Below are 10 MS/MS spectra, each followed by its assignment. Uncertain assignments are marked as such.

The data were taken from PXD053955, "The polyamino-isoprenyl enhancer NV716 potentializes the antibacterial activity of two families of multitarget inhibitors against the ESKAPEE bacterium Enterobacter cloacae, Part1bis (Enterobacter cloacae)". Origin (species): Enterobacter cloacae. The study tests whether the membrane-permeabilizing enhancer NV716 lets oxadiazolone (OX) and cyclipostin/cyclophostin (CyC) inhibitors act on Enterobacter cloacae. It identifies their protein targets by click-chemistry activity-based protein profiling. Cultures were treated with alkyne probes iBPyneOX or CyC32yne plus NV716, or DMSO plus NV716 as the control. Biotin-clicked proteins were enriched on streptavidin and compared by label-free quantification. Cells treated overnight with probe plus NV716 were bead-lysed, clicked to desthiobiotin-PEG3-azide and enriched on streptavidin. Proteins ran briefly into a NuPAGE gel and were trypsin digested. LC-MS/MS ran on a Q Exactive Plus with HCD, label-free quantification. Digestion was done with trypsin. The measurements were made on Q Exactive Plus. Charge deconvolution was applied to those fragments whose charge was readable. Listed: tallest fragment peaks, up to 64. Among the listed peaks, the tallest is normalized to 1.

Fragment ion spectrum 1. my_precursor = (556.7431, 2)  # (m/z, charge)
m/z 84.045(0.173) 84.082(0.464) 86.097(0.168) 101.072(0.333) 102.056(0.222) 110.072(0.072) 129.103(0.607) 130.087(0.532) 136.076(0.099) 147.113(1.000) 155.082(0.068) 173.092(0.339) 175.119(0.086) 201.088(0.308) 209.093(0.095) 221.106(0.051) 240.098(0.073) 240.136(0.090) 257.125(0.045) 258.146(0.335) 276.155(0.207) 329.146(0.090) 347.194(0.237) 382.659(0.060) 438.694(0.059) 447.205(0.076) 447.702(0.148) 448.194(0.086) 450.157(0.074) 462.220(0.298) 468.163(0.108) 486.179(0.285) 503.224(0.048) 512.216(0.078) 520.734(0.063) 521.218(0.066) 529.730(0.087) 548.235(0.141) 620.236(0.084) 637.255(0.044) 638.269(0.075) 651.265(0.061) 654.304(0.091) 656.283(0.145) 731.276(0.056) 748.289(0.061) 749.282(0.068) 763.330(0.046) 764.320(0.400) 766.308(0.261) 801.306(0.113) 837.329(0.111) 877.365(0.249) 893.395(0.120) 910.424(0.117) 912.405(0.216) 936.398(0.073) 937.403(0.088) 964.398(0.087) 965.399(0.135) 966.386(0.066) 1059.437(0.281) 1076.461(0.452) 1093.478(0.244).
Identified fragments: 147.113 -> y1 +K; 276.155 -> y2 +E; 347.194 -> y3 +A; 486.179 -> y4 +D(al); 656.283 -> y6 +GI; 912.405 -> y8 +QQ; 521.218 -> y9++ +E; 201.088 -> b2 +AE; 329.146 -> b3 +Q; 766.308 -> b7; 837.329 -> b8 +A; 966.386 -> b9 +E; 129.103 -> y1-H2O; 130.087 -> y1-NH3; 258.146 -> y2-H2O; 468.163 -> y4-H2O; 638.269 -> y6-H2O; 447.702 -> y8-H2O++; 448.194 -> y8-NH3++; 512.216 -> y9-H2O++; 748.289 -> b7-H2O; 749.282 -> b7-NH3; 173.092 -> a2; 548.235 -> precursor-NH3++; 257.125 -> internal QQ; 84.045 -> imm(E-H2O); 84.082 -> imm(K-NH3); 86.097 -> imm(L/I); 101.072 -> imm(Q); 102.056 -> imm(E)
Peptide call: AEQQGIDAEK with an aluminium ion in place of three protons (+23.958 Da); the site is not settled
Conf.: 0.90

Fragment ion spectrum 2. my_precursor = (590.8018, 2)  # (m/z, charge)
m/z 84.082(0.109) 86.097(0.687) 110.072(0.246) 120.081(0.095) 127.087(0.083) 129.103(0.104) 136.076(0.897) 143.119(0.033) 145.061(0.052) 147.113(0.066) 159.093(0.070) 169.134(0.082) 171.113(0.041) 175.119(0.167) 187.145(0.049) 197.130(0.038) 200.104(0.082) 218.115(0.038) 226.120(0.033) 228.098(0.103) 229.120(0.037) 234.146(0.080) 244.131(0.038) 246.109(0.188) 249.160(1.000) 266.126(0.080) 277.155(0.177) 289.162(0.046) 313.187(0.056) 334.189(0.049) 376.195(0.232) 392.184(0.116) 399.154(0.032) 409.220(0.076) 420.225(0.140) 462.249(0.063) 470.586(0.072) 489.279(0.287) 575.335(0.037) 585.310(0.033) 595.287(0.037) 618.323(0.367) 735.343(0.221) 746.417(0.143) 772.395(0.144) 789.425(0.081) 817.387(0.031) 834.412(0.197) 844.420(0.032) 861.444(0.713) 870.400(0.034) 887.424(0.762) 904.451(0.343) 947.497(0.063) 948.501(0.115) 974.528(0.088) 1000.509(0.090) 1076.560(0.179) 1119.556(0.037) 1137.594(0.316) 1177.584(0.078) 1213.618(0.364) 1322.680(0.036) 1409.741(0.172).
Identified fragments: 175.119 -> y1 +R; 289.162 -> y2 +N; 376.195 -> y3 +S; 489.279 -> y4 +L; 618.323 -> y5 +E; 789.425 -> y6 +K(carb); 904.451 -> y7 +D; 277.155 -> b2 +YI; 392.184 -> b3 +D; 772.395 -> y6-NH3; 887.424 -> y7-NH3; 1000.509 -> y8-NH3; 249.160 -> a2; 229.120 -> internal ID; 86.097 -> imm(L/I); 136.076 -> imm(Y)
Peptide call: YIDK(carb)ELSNR
Conf.: 0.90
Matched intensity: 51%
Cleavages seen: 7 of 8

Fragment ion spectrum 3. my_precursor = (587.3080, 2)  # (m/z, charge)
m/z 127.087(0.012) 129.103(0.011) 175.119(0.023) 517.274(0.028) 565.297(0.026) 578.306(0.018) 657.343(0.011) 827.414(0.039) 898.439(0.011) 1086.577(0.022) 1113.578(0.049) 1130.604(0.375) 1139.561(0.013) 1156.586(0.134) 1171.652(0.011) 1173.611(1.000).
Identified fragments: 175.119 -> y1 +R; 517.274 -> y5; 657.343 -> b7; 827.414 -> y9-NH3; 578.306 -> precursor-H2O++; 1173.611 -> precursor
Peptide call: TGK(carb)GGGRPASSR
Conf.: 0.20
Alternatives: (carb)-TGKGGGRPASSR, 0.15; other, 0.65
The doubt is over which residue is modified.

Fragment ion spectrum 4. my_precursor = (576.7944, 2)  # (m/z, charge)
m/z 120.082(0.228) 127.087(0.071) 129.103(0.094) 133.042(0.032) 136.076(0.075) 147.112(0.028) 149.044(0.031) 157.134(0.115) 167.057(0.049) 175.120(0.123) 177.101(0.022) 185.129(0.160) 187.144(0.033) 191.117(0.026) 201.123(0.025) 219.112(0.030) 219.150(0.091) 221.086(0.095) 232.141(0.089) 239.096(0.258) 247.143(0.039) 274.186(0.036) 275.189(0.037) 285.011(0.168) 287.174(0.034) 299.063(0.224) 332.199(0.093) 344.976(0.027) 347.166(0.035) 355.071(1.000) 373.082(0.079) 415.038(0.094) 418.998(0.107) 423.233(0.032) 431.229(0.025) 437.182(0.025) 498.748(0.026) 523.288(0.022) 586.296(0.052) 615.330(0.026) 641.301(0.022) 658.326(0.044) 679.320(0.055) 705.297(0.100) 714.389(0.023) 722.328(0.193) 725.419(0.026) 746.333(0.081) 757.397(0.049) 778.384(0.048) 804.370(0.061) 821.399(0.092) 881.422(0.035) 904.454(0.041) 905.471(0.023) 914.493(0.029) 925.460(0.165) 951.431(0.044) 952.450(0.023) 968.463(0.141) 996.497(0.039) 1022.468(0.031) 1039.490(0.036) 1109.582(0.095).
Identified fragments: 175.120 -> y1 +R; 437.182 -> y3 +M(ox)D; 722.328 -> y5 +NK(carb); 821.399 -> y6 +V; 968.463 -> y7 +F; 1039.490 -> y8 +A; 185.129 -> b2 +IA; 332.199 -> b3 +F; 658.326 -> y5-CH4SO; 705.297 -> y5-NH3; 757.397 -> y6-CH4SO; 804.370 -> y6-NH3; 951.431 -> y7-NH3; 1022.468 -> y8-NH3; 157.134 -> a2; 120.082 -> imm(F)
Peptide call: IAFVNK(carb)M(ox)DR
Conf.: 0.75
Alternatives: LAFVNK(carb)M(ox)DR, 0.15
The I/L forms fit the peaks equally well.

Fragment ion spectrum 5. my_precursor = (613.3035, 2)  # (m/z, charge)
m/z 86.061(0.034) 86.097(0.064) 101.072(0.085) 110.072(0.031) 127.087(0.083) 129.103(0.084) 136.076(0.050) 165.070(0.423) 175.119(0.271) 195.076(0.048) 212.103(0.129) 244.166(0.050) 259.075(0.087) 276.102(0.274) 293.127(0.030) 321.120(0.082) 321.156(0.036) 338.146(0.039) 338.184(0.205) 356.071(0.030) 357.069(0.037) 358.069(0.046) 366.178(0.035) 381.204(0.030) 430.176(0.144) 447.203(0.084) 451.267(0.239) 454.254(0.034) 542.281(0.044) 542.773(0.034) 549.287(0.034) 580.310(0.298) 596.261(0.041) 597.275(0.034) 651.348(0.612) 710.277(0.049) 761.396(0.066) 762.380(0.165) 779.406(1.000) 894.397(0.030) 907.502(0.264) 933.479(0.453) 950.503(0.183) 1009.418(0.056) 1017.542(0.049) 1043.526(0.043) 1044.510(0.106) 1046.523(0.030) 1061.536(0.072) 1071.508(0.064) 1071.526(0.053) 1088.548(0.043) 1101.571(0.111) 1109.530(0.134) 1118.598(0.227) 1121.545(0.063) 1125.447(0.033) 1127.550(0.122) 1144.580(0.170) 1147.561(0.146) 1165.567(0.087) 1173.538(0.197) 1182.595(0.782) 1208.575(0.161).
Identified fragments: 175.119 -> y1 +R; 338.184 -> y2 +Y; 451.267 -> y3 +L; 580.310 -> y4 +E; 651.348 -> y5 +A; 779.406 -> y6 +Q; 950.503 -> y7 +K(carb); 276.102 -> b2 +M(ox)Q; 447.203 -> b3 +K(carb); 321.156 -> y2-NH3; 761.396 -> y6-H2O; 762.380 -> y6-NH3; 381.204 -> y6-H2O++; 933.479 -> y7-NH3; 1061.536 -> y8-NH3; 212.103 -> b2-CH4SO; 259.075 -> b2-NH3; 430.176 -> b3-NH3; 86.097 -> imm(L/I); 101.072 -> imm(Q); 136.076 -> imm(Y)
Peptide call: M(ox)QK(carb)QAELYR
Conf.: 0.90
Matched intensity: 51%
Cleavages seen: 7 of 8
Protein's organism: Enterobacter cloacae

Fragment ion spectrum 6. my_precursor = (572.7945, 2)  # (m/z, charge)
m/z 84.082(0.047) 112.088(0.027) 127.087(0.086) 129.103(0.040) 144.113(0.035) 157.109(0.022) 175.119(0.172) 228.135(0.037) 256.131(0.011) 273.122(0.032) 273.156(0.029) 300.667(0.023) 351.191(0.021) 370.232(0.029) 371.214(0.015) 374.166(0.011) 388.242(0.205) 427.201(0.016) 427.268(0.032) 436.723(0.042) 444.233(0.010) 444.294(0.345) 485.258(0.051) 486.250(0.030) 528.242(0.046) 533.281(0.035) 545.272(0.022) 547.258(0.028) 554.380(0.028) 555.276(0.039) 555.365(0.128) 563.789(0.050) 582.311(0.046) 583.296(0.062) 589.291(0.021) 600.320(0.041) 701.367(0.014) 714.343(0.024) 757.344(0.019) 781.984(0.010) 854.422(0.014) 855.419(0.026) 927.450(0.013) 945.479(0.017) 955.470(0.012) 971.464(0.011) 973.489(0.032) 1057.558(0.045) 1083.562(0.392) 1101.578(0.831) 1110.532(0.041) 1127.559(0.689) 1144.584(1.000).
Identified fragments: 175.119 -> y1 +R; 388.242 -> y3 +GR; 600.320 -> y5 +PD; 300.667 -> y5++; 701.367 -> y6 +T; 351.191 -> y6++; 436.723 -> y8++ +GN; 973.489 -> y9 +T; 273.156 -> b2 +K(carb)T; 545.272 -> b5 +GNT; 757.344 -> b7 +PD; 157.109 -> y1-H2O; 370.232 -> y3-H2O; 371.214 -> y3-NH3; 485.258 -> y4-H2O; 486.250 -> y4-NH3; 582.311 -> y5-H2O; 583.296 -> y5-NH3; 854.422 -> y8-H2O; 855.419 -> y8-NH3; 955.470 -> y9-H2O; 256.131 -> b2-NH3; 427.201 -> b4-NH3; 528.242 -> b5-NH3; 144.113 -> a1; 563.789 -> precursor-H2O++; 1144.584 -> precursor; 273.122 -> internal TGN; 374.166 -> internal TGNT; 112.088 -> imm(R-NH3)
Peptide call: K(carb)TGNTPDGRR
Conf.: 0.85
Alternatives: (carb)-KTGNTPDGRR, 0.05
The doubt is over which residue is modified.
Matched intensity: 42%
Cleavages seen: 6 of 9

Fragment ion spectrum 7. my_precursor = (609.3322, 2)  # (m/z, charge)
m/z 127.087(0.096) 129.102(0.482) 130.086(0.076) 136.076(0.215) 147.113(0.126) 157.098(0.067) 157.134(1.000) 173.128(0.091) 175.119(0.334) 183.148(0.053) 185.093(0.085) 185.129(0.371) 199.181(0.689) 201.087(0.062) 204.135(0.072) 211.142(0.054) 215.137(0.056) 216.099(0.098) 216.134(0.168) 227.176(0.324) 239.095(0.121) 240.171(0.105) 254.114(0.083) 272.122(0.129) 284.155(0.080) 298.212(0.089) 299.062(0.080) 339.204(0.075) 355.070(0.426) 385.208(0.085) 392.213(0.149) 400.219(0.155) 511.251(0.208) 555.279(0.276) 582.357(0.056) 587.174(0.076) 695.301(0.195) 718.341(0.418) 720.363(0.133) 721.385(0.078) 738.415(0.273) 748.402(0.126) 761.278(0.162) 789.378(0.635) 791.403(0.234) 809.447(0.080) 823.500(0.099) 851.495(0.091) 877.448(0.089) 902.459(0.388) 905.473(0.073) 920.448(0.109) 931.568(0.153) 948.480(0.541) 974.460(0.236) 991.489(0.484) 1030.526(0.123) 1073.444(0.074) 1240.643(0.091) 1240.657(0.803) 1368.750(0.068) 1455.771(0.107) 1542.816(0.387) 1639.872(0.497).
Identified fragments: 147.113 -> y1 +K; 204.135 -> y2 +G; 720.363 -> y6; 791.403 -> y7 +A; 920.448 -> y8 +E; 991.489 -> y9 +A; 227.176 -> b2 +LI; 298.212 -> b3 +A; 129.102 -> y1-H2O; 130.086 -> y1-NH3; 974.460 -> y9-NH3; 199.181 -> a2
Peptide call: LIAEAMDK(carb)VGK
Conf.: 0.90
Matched intensity: 23%
Cleavages seen: 6 of 10

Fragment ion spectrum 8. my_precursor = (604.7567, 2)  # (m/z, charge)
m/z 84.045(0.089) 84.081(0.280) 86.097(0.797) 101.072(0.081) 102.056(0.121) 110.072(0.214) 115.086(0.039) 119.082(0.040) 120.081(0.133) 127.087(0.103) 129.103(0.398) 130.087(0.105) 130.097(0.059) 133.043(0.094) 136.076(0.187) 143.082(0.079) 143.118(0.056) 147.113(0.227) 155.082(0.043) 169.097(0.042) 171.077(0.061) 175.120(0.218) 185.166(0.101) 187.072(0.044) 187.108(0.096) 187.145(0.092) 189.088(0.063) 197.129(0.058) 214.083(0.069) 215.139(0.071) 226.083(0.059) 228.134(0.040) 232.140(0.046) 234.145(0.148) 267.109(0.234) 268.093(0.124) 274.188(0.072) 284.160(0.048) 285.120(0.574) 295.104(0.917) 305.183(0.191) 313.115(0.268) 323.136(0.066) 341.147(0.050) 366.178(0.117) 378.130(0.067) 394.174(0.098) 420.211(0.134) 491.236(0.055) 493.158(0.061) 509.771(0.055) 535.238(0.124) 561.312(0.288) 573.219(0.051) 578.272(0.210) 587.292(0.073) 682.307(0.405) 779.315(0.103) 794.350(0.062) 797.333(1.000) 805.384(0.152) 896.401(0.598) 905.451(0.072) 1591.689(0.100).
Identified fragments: 147.113 -> y1 +K; 234.145 -> y2 +S; 305.183 -> y3 +A; 420.211 -> y4 +D; 535.238 -> y5 +D; 682.307 -> y6 +F; 797.333 -> y7 +D; 896.401 -> y8 +V; 187.072 -> b2 +AD; 313.115 -> b4 +GS(-h2o); 129.103 -> y1-H2O; 130.087 -> y1-NH3; 779.315 -> y7-H2O; 226.083 -> b3-H2O; 295.104 -> b4-H2O; 394.174 -> b5-H2O; 285.120 -> a4; 169.097 -> internal S(-h2o)V; 341.147 -> internal DGS(-h2o)V; 378.130 -> internal DFD; 493.158 -> internal DFDD; 84.081 -> imm(K-NH3); 120.081 -> imm(F)
Peptide call: ADGS(-h2o)VDFDDASK
Conf.: 0.50
Alternatives: AD(-h2o)GSVDFDDASK, 0.25; other, 0.25
The doubt is over which residue is modified.

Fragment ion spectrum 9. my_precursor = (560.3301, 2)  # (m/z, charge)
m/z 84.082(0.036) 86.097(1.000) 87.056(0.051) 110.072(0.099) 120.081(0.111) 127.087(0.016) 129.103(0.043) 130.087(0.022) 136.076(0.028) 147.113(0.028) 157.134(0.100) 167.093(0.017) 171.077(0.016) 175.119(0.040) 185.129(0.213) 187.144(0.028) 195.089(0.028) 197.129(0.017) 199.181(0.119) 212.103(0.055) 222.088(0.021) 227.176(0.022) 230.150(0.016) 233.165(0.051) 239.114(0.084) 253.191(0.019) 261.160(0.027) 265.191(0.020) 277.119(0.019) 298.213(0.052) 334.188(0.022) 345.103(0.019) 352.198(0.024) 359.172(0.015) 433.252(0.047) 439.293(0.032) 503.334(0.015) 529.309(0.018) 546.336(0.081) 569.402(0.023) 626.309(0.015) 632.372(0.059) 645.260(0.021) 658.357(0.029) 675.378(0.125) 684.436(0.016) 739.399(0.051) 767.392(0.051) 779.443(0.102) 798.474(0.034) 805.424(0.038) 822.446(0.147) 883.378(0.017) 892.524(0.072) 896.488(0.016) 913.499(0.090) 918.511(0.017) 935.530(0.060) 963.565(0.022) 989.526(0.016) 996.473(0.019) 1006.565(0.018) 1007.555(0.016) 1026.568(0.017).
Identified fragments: 175.119 -> y1 +R; 433.252 -> y3 +SK(carb); 546.336 -> y4 +L; 675.378 -> y5 +E; 822.446 -> y6 +F; 935.530 -> y7 +L; 1006.565 -> y8 +A; 185.129 -> b2 +IA; 298.213 -> b3 +L; 529.309 -> y4-NH3; 658.357 -> y5-NH3; 805.424 -> y6-NH3; 918.511 -> y7-NH3; 157.134 -> a2; 233.165 -> internal LF-CO; 261.160 -> internal LF; 277.119 -> internal FE; 86.097 -> imm(L/I); 120.081 -> imm(F)
Peptide call: IALFELSK(carb)R
Conf.: 0.90
Matched intensity: 58%
Cleavages seen: 7 of 8
Protein's organism: Enterobacter cloacae

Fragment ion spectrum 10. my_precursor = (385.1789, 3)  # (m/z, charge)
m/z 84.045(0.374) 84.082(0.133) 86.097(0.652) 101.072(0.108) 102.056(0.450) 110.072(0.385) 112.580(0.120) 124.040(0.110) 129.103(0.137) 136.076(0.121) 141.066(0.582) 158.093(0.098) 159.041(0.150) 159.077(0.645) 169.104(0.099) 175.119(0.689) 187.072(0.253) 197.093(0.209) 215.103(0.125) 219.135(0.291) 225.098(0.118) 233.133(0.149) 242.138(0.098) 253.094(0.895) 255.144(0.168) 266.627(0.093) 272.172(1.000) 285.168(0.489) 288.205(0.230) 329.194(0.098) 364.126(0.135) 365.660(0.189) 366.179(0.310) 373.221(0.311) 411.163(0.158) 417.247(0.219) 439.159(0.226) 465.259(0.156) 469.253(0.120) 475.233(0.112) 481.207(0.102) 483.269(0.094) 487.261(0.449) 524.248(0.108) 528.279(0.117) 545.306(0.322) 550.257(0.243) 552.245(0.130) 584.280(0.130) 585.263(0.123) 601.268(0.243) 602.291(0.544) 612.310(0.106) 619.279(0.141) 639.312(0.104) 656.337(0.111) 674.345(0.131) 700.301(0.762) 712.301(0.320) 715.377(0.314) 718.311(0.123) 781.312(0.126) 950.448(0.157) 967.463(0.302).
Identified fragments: 175.119 -> y1 +R; 272.172 -> y2 +P; 373.221 -> y3 +T; 487.261 -> y4 +N; 602.291 -> y5 +N(deam); 715.377 -> y6 +I; 967.463 -> y8 +DH; 187.072 -> b2 +GE; 439.159 -> b4 +DH; 552.245 -> b5 +I; 781.312 -> b7 +N(deam)N; 158.093 -> y1-NH3; 255.144 -> y2-NH3; 469.253 -> y4-H2O; 584.280 -> y5-H2O; 585.263 -> y5-NH3; 475.233 -> y8-H2O++; 481.207 -> b9-H2O++; 159.077 -> a2; 411.163 -> a4; 524.248 -> a5; 225.098 -> internal DH-CO; 253.094 -> internal DH; 366.179 -> internal DHI; 84.045 -> imm(E-H2O); 86.097 -> imm(L/I); 102.056 -> imm(E); 110.072 -> imm(H)
Peptide call: GEDHIN(deam)NTPR
Conf.: 0.99
Matched intensity: 57%
Cleavages seen: 7 of 9
Protein's organism: Enterobacter cloacae